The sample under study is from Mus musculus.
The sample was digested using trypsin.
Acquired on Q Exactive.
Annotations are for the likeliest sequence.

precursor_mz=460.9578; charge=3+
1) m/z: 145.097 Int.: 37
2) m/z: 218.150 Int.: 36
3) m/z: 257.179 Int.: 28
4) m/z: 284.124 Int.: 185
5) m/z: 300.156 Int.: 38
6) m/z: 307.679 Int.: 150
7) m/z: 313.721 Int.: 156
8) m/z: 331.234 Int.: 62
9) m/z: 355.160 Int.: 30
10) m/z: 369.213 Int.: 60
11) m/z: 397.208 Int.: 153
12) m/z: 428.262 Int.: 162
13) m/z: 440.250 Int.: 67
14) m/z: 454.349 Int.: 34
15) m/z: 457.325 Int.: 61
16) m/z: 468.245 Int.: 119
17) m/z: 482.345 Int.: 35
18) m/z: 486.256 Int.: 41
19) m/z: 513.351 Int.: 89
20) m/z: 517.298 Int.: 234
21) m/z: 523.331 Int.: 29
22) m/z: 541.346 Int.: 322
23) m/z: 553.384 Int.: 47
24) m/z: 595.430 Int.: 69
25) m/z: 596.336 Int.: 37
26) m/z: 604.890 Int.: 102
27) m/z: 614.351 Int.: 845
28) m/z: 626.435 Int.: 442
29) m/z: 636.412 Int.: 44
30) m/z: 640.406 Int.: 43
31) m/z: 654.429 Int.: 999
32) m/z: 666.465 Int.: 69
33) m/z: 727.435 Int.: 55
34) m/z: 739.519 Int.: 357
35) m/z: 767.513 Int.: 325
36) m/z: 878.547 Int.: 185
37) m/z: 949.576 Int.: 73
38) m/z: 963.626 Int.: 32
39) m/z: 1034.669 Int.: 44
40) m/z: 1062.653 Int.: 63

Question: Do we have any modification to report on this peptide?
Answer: No, none to report.

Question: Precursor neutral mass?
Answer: (m/z − 1.00728) × 3 = 1379.852 Da.

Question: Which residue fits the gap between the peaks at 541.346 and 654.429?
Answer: Subtraction gives 113.083, which matches the residue mass of leucine or isoleucine (L/I) (113.084).

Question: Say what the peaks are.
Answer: y2 +AK (218.150) | y3 +L (331.234) | y5 +GE (517.298) | y6 +P (614.351) | y6^2 (307.679) | y7 +L (727.435) | y11^2 (604.890) | y12^2 +A (640.406) | b4 (428.262) | b5 +L (541.346) | b6 +L (654.429) | b7 +L (767.513) | y6-H2O (596.336) | b5-H2O (523.331) | a2 (145.097) | a5 (513.351) | a6 (626.435) | a7 (739.519) | internal PGE (284.124) | internal GEL (300.156) | internal LPGE (397.208) | internal PGELA (468.245) | internal VRLL (482.345)

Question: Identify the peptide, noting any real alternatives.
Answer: TAVRLLLPGELAK [99%]

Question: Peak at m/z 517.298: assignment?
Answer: The m/z 517.298 peak is y5, meaning the last 5 residues (GELAK), charge 1+.

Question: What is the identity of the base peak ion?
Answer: m/z 654.429 is b6: the first 6 residues (TAVRLL), charge 1+.

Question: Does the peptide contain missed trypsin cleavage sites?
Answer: Cleavage did not occur after R4; the total is 1.